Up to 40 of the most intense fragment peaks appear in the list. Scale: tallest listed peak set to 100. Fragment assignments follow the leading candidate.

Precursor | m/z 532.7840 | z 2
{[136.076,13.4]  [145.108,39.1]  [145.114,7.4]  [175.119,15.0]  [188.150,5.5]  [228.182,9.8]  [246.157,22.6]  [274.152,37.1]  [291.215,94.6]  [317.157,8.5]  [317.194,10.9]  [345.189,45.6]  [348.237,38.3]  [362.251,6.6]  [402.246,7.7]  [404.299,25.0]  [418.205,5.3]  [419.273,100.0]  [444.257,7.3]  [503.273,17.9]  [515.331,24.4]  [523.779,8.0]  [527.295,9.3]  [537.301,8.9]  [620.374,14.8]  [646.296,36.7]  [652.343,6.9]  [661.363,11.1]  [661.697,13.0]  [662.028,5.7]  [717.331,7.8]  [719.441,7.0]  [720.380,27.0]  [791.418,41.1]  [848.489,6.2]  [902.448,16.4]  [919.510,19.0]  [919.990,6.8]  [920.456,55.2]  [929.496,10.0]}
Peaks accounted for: 145.108 is tag ion, 246.157 is a1, 274.152 is b1, 291.215 is y1, 317.194 is a2, 345.189 is b2, 348.237 is y2, 402.246 is y3-NH3, 419.273 is y3, 503.273 is a3, 523.779 is prec-H2O++, 646.296 is b4, 717.331 is b5, 720.380 is y5, 791.418 is y6
Interpretation: (itraq4)-EAWDAGK(itraq4) 0.99
Elemental formula: C42[13C]6H73N11[15N]2O14
Theoretical neutral mass: 1063.5542 Da
Error: -0.7 ppm
Protein: Acetyl-CoA acetyltransferase, mitochondrial (Acat1, Q8QZT1)
Taxon: Mus musculus
Residues the ladder does not order: W3-D4

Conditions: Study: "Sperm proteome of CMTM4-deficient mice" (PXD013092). The sample analysed here came from Mus musculus. Conditions of this sample: material: sperm; itraq mix: Cmtm4 knockout and wild type. Digestion was done with trypsin. Which instrument? Q Exactive.